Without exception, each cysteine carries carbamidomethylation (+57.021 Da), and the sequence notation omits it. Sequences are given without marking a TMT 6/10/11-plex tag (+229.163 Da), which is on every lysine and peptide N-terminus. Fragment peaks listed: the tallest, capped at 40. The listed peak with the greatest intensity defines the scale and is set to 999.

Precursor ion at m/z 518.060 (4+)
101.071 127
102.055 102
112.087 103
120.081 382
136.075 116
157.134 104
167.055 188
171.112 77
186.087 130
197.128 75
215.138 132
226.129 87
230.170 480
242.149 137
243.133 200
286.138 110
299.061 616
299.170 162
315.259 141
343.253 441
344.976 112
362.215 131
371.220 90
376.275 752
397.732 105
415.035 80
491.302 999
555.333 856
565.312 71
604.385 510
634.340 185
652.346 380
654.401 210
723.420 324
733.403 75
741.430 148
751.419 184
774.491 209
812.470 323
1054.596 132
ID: LPDVSALELQGLIDK
Probability correct: 0.99
Modified residues: only the fixed ones
Chemical formula: C88[13C]8H163N19[15N]2O28
Explained intensity: 67%
Cleavages seen: 10 of 14
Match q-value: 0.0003
Protein: Vitamin D-binding protein (GC, A0ABI7XRM3)
Taxon: Felis catus
Peak assignments:
m/z 491.30: y(2)
m/z 555.33: b(3)
m/z 376.28: y(1)
m/z 604.39: y(3)
m/z 230.17: whole tag
m/z 343.25: b(1)
m/z 723.42: b(5)-H2O
m/z 812.47: b(6)
m/z 654.40: b(4)
m/z 774.49: y(5)
m/z 243.13: int(LE)
m/z 299.17: int(LQG)
m/z 741.43: b(5)
m/z 315.26: a(1)
m/z 242.15: int(LQ)
m/z 1054.60: b(8)
m/z 215.14: int(LE-CO)
m/z 186.09: int(QG)
m/z 101.07: imm. Q
m/z 102.06: imm. E
m/z 171.11: int(GL)

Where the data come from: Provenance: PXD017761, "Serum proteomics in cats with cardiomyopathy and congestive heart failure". Sampled organism(s): Felis catus. Proteins were cut into peptides with trypsin. Spectra from Q Exactive.